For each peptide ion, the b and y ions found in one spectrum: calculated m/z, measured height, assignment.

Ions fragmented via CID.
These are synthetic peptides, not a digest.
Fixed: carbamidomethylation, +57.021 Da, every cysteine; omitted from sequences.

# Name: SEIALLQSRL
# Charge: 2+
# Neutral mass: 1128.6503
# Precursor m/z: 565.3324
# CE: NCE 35
Ion m/z|RelativeIntensity|label
217.082|30|b2
288.203|40|y2
330.166|40|b3
375.235|90|y3
401.203|40|b4
457.295|40|y8++
499.785|999|b9++
503.294|120|y4
514.287|80|b5
616.378|110|y5
627.371|80|b6
729.462|60|y6
755.430|60|b7
800.499|60|y7
842.462|30|b8
913.583|30|y8
998.563|80|b9
END

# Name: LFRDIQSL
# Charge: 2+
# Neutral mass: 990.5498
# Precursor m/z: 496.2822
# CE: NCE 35
Ion m/z|RelativeIntensity|label
219.134|509|y2
261.160|40|b2
347.193|70|y3
366.206|20|y6++
387.219|120|b6++
417.261|120|b3
430.735|669|b7++
439.740|50|y7++
460.277|20|y4
532.288|50|b4
575.304|20|y5
645.372|220|b5
731.405|150|y6
773.430|999|b6
860.462|150|b7
878.473|40|y7
END

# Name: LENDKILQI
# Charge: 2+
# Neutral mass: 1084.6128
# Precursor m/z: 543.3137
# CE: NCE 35
Ion m/z|RelativeIntensity|label
243.134|400|b2
260.160|190|y2
357.177|40|b3
373.245|100|y3
413.737|40|b7++
422.250|50|y7++
472.204|80|b4
477.766|999|b8++
486.329|140|y4
600.299|120|b5
614.424|50|y5
713.383|200|b6
729.451|60|y6
826.467|609|b7
843.493|589|y7
954.525|220|b8
972.536|40|y8
END

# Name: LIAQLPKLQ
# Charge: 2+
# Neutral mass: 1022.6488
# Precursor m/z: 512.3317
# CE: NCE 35
Ion m/z|RelativeIntensity|label
147.076|10|y1
227.175|250|b2
243.158|10|y4++
260.160|30|y2
298.213|100|b3
363.729|20|y6++
388.255|20|y3
399.248|250|y7++
426.271|180|b4
439.297|30|b8++
455.790|30|y8++
485.308|999|y4
539.355|360|b5
598.392|360|y5
636.408|10|b6
726.451|160|y6
764.503|40|b7
797.488|589|y7
877.587|140|b8
END

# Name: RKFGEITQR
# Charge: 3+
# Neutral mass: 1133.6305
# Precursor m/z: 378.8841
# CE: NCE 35
Ion m/z|RelativeIntensity|label
175.119|100|y1
202.616|80|y3++
216.640|20|b3++
245.150|20|b4++
259.158|60|y4++
285.203|60|b2
303.178|200|y2
309.672|130|b5++
352.190|999|y6++
366.214|260|b6++
404.225|979|y3
416.737|30|b7++
425.725|30|y7++
432.272|50|b3
480.767|50|b8++
489.293|100|b4
517.309|340|y4
618.336|160|b5
646.352|30|y5
703.373|30|y6
731.420|20|b6
850.442|20|y7
END

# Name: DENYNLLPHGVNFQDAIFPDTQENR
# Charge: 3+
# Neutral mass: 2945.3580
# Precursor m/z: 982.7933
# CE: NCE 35
Ion m/z|RelativeIntensity|label
418.204|10|y3
430.199|50|y7++
503.733|110|y8++
522.183|20|b4
546.263|20|y4
647.311|80|y5
653.307|10|y11++
717.336|20|y12++
749.310|60|b6
757.357|20|b13++
762.338|50|y6
790.871|30|y13++
821.386|50|b14++
847.892|30|y14++
859.390|999|y7
862.394|110|b7
878.900|30|b15++
897.426|40|y15++
914.418|350|b16++
925.937|20|y16++
970.961|579|b17++
994.466|20|y17++
1006.459|959|y8
1042.993|420|y18++
1044.495|799|b18++
1093.021|20|b19++
1096.506|20|b9
1099.535|170|y19++
1119.543|170|y9
1150.535|10|b20++
1156.077|40|y20++
1190.580|50|y10
1201.058|20|b21++
1213.098|90|y21++
1252.596|40|b11
1265.088|20|b22++
1294.630|40|y22++
1305.607|50|y11
1329.609|30|b23++
1351.651|10|y23++
1366.639|20|b12
1513.707|20|b13
1940.914|30|b17
END

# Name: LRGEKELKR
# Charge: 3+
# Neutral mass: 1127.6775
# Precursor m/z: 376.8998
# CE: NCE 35
Ion m/z|RelativeIntensity|label
175.119|361|y1
208.653|298|y3++
270.192|85|b2
273.174|85|y4++
292.679|106|b5++
303.214|361|y2
327.214|42|b3
337.221|617|y5++
357.201|999|b6++
401.743|85|y6++
413.743|213|b7++
416.298|957|y3
430.253|149|y7++
456.257|829|b4
477.790|446|b8++
508.304|42|y8++
545.341|489|y4
584.352|468|b5
713.394|106|b6
826.478|64|b7
END